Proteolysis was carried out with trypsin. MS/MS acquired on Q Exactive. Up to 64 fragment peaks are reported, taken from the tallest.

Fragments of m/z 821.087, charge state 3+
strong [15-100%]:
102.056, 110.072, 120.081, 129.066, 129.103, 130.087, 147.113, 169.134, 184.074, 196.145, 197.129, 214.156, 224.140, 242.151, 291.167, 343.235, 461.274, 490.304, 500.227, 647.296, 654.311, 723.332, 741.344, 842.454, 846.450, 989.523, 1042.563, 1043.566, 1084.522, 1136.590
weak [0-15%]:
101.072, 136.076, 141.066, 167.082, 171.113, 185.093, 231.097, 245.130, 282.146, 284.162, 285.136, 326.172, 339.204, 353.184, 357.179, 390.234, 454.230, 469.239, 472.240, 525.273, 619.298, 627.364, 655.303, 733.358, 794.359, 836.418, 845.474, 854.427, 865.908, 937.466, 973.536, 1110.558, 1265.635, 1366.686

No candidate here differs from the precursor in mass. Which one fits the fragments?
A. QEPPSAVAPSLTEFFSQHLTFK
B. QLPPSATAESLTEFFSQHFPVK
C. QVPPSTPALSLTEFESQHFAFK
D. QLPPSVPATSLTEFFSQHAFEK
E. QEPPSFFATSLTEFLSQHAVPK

B, i.e. QLPPSATAESLTEFFSQHFPVK. Matched b and y ions stand at 2 for A, 12 for B, 2 for C, 5 for D and 2 for E.

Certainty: confident, 99%
Assigned peaks: 147.11 y1+, 343.24 y3+, 490.30 y4+, 627.36 y5+, 842.45 y7+, 989.52 y8+, 1136.59 y9+, 1265.64 y10+, 1366.69 y11+, 1110.56 y20++, 242.15 b2+, 339.20 b3+, 129.10 y1-H2O+, 130.09 y1-NH3+, 224.14 b2-H2O+, 101.07 a1+, 214.16 a2+, 167.08 internal PS-H2O, 169.13 internal PV-CO, 185.09 internal PS, 197.13 internal PV, 231.10 internal TE, 245.13 internal FP, 282.15 internal PPS, 285.14 internal HF, 353.18 internal PPSA, 357.18 internal PSAT, 454.23 internal PPSAT, 500.23 internal FSQH, 102.06 imm(E), 110.07 imm(H), 120.08 imm(F)